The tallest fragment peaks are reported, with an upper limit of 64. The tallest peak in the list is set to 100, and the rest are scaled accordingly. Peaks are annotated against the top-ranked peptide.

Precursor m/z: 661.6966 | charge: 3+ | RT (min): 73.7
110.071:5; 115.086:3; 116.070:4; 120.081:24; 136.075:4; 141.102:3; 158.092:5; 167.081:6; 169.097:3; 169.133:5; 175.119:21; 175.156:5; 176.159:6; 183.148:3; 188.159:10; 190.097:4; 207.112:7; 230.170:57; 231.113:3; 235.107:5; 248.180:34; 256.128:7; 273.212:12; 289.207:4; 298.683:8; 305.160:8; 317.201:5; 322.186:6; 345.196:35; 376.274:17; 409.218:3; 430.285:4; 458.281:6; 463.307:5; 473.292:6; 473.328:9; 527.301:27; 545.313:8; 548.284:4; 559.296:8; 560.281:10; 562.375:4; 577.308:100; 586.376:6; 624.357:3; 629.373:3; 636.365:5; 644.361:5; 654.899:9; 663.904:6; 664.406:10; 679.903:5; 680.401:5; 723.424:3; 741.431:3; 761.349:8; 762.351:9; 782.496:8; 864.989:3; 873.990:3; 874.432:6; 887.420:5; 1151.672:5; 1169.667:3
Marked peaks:
175.119: y1 +R
322.186: y2 +F
409.218: y3 +S
577.308: y5 +PA
679.903: y10^2
345.196: b1 +(+229.16)-D
458.281: b2 +I
158.092: y1-17
305.160: y2-17
559.296: y5-18
560.281: y5-17
527.301: b3-98
624.357: b4-98
723.424: b5-98
654.899: b8-98^2
317.201: a1
430.285: a2
141.102: internal PA-28
169.097: internal PA
207.112: internal SF-28
235.107: internal SF
256.128: internal PAS
473.292: internal K(+229.16)D
586.376: internal LK(+229.16)D
782.496: internal PVLK(+229.16)D
120.081: imm F
230.170: whole tag
680.401: y10^2+i
Interpretation: (+229.16)-DIS(+79.97)PVLK(+229.16)DPASFR (99%)
Mods: a TMT 6/10/11-plex tag on the N-terminus, phosphorylation on S3 and a TMT 6/10/11-plex tag on K7
Error: +1.8 ppm
Backbone bonds with an ion: 7 of 12
Order not shown by the fragments: P4-D8, P9-A10

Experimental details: The sample material stems from Homo sapiens. Digestion enzyme: trypsin. Instrument | Q Exactive.